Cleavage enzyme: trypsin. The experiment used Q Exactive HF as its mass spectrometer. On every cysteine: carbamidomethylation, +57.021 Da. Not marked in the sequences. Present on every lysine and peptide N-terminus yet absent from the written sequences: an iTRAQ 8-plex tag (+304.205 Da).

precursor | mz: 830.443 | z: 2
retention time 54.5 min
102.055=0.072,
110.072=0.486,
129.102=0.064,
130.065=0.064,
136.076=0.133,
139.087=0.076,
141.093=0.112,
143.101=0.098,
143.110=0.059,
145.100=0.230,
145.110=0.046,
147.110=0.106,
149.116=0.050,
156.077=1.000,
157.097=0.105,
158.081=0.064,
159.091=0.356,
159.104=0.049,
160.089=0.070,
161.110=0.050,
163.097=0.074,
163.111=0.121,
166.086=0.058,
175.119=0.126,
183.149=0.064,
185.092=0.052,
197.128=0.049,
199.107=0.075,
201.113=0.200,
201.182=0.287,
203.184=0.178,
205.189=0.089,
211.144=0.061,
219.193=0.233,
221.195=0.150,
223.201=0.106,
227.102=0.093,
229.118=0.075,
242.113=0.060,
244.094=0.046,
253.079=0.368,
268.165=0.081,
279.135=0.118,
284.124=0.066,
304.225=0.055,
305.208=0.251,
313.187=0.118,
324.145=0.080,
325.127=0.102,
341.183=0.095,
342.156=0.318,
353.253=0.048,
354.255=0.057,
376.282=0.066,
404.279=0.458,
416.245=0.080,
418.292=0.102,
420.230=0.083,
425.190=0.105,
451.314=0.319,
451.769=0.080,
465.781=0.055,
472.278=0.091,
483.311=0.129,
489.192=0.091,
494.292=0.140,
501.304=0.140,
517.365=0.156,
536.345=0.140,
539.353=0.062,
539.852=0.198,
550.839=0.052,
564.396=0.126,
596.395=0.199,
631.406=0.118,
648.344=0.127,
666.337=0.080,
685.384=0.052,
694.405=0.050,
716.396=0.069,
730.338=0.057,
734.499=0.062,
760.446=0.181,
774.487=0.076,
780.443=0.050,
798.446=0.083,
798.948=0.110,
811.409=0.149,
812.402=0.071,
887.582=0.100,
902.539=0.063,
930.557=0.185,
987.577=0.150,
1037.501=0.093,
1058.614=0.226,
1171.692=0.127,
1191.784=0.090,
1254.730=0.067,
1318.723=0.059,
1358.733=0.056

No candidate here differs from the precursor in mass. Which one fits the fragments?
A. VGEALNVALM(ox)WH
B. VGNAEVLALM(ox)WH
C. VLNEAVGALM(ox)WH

C = VLNEAVGALM(ox)WH. Totals of matched b and y ions: 8 for A, 8 for B and 13 for C.

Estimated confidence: secure, 99%
Annotated peaks:
- Imm-E, 102.055
- Imm-H, 110.072
- y1, 156.077
- Imm-W, 159.091
- y2-H2O, 324.145
- y2, 342.156
- a1, 376.282
- b1, 404.279
- y3-CH4SO, 425.190
- y3, 489.192
- b2, 517.365
- b3, 631.406
- y6-CH4SO, 666.337
- y6, 730.338
- b4, 760.446
- prec-CH4SO++, 798.446
- prec-CH4SO++ 13C, 798.948
- b6, 930.557
- b7, 987.577
- b8, 1058.614
- b9, 1171.692
- b10-CH4SO, 1254.730
- b10, 1318.723